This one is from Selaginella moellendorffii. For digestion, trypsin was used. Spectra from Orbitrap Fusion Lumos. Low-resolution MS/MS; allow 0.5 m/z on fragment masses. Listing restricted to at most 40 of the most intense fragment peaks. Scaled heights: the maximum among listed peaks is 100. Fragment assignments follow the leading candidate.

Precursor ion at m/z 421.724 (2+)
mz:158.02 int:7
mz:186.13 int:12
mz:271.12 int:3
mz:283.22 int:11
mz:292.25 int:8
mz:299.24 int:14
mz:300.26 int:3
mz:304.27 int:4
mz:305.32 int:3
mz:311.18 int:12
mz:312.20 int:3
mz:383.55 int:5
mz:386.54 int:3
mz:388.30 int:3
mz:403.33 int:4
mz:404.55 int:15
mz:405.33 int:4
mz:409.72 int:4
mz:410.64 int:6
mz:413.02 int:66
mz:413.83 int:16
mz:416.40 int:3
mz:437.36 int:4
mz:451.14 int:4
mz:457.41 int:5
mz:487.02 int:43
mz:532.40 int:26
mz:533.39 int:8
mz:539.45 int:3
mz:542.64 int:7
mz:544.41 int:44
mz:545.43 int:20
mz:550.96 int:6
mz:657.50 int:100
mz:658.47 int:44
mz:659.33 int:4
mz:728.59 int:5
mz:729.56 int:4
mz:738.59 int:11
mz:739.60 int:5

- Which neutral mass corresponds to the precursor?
  Using (m/z − 1.00728) × 2, the mass is 841.433 Da.

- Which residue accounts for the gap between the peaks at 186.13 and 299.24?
  The observed gap, 113.11, agrees with the residue mass of leucine or isoleucine (L/I), 113.08.

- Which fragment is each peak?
  186.13 [b2] | 292.25 [y2-H2O] | 299.24 [b3] | 413.02 [precursor-H2O++] | 457.41 [y3] | 533.39 [b5] | 544.41 [y4] | 545.43 [y4 isotope] | 657.50 [y5] | 658.47 [y5 isotope] | 728.59 [y6]

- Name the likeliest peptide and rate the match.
  1. NALSFYK, 99%

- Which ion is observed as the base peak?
  That's y5 at m/z 657.50, in other words the last 5 residues (LSFYK), charge 1+.

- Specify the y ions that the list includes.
  y3, y4, y5 and y6.

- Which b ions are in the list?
  b2, b3 and b5.

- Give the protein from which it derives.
  GS catalytic domain-containing protein (SELMODRAFT_168945, D8R856), residues 379 to 385 (not unique: other genes encoding it, 1).